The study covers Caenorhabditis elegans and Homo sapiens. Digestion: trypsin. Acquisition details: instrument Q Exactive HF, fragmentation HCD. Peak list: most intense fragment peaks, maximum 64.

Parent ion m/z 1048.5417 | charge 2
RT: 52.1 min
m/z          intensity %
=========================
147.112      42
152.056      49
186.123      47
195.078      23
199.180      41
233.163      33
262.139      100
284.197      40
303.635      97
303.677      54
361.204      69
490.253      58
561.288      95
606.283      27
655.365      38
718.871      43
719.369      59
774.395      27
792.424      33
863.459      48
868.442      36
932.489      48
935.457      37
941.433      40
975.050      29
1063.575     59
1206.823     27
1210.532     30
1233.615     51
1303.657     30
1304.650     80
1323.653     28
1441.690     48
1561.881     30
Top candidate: IIGAK[+57.0215]DHASIQMNVAEVDK
Confidence in the match: moderate, 70%
Close rivals: anything else (very low, 30%)
Fragment matches: 147.112 -> y1, 199.180 -> a2, 262.139 -> y2, 284.197 -> b3, 361.204 -> y3, 490.253 -> y4, 561.288 -> y5, 655.365 -> b6, 718.871 -> b13++, 719.369 -> b13++ M+1, 774.395 -> y7, 792.424 -> b7, 863.459 -> b8, 868.442 -> b16++, 932.489 -> b9-H2O, 935.457 -> y17++, 1063.575 -> b10, 1233.615 -> y11, 1304.650 -> y12, 1441.690 -> y13